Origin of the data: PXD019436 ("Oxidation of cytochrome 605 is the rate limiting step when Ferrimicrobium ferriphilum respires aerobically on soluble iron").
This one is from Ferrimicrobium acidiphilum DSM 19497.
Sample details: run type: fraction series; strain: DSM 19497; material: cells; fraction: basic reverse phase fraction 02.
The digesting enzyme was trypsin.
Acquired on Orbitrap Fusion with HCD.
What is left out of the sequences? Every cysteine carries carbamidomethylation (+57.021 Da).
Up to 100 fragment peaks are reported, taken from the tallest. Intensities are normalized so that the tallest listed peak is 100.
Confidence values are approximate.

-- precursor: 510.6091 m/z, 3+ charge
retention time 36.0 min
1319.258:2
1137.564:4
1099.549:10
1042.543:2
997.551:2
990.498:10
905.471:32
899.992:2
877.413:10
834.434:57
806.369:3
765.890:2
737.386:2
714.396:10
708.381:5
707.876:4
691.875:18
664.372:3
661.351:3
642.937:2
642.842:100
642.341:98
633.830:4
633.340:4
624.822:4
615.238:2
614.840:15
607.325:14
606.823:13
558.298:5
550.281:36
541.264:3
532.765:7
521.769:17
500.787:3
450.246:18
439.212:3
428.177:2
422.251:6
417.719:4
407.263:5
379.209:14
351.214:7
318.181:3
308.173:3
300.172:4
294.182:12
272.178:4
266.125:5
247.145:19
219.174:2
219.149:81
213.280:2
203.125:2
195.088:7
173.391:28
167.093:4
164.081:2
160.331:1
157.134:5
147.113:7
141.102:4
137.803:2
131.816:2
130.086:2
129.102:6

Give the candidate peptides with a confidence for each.
FVAIGHAPNTDIFK
Assignment confidence: confident, 99%

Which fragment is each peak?
y1-H2O (129.102) | y1-NH3 (130.086) | y1 (147.113) | internal GH-CO (167.093) | internal GH (195.088) | a2 (219.149) | b2 (247.145) | internal GHA (266.125) | y2 (294.182) | b3-H2O (300.172) | internal IGH (308.173) | b3 (318.181) | internal AIGH (379.209) | y3 (407.263) | y7²⁺ (417.719) | internal PNTD (428.177) | y9²⁺ (521.769) | internal PNTDI (541.264) | y10²⁺ (550.281) | y11²⁺ (606.823) | y11²⁺+i (607.325) | y12-H2O²⁺ (633.340) | y12-NH3²⁺ (633.830) | y12²⁺ (642.341) | y12²⁺+i (642.842) | y13²⁺ (691.875) | y6 (737.386) | y7 (834.434) | y8 (905.471) | y10 (1099.549)

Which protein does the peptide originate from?
Thioredoxin reductase (trxB, A0A0D8FW26), residues 246 to 259.

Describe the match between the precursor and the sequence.
Using the theoretical m/z of 510.6085, one obtains an error of +1.1 ppm.

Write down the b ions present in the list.
b2 and b3.

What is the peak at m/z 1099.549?
The peak at m/z 1099.549 is the ion y10, which here means the last 10 residues (GHAPNTDIFK), charge 1+.